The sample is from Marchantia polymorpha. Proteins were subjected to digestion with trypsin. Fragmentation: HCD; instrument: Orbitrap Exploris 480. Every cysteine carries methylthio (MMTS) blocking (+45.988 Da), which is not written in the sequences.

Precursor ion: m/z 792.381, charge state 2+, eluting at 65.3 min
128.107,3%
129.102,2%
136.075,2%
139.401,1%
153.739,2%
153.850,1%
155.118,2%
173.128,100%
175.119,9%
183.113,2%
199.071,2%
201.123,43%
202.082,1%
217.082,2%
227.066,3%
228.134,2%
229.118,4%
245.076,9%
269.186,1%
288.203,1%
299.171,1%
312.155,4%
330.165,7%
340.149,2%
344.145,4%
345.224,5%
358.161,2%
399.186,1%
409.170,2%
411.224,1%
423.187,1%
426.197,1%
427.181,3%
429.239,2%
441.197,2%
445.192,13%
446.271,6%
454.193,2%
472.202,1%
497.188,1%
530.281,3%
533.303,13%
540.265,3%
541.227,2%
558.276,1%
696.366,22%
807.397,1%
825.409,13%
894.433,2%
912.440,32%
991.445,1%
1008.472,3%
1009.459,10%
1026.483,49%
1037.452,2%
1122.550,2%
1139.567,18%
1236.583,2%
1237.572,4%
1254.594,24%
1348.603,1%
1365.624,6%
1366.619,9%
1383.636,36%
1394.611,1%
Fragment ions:
* 136.075 = Imm-Y
* 173.128 = a(2)+
* 175.119 = y(1)+
* 183.113 = b(2)-H2O+
* 199.071 = internal SE-H2O
* 201.123 = b(2)+
* 202.082 = internal NS
* 217.082 = internal SE
* 227.066 = internal ED-H2O
* 228.134 = internal LN
* 229.118 = internal VE
* 245.076 = internal ED
* 288.203 = y(2)+
* 312.155 = b(3)-H2O+
* 330.165 = b(3)+
* 340.149 = internal EDL-H2O
* 344.145 = internal VED
* 345.224 = y(3)+
* 358.161 = internal EDL
* 409.170 = internal YSTG
* 427.181 = b(4)-H2O+
* 445.192 = b(4)+
* 446.271 = y(4)+
* 472.202 = internal EDLN
* 530.281 = a(5)+
* 533.303 = y(5)+
* 540.265 = b(5)-H2O+
* 558.276 = b(5)+
* 696.366 = y(6)+
* 807.397 = y(7)-H2O+
* 825.409 = y(7)+
* 894.433 = y(8)-H2O+
* 912.440 = y(8)+
* 1008.472 = y(9)-H2O+
* 1009.459 = y(9)-NH3+
* 1026.483 = y(9)+
* 1122.550 = y(10)-NH3+
* 1139.567 = y(10)+
* 1236.583 = y(11)-H2O+
* 1237.572 = y(11)-NH3+
* 1254.594 = y(11)+
* 1365.624 = y(12)-H2O+
* 1366.619 = y(12)-NH3+
* 1383.636 = y(12)+
Assignment: TVEDLNSEYSTGIR, near certain
Calculated monoisotopic mass: 1582.7475 Da | Intensity explained: 94% | Backbone bonds with an ion: 12 of 13 | Protein: J domain-containing protein (AXG93_2189s1230, A0A176WQV3) | Location: 317-330 | Taxon: Marchantia polymorpha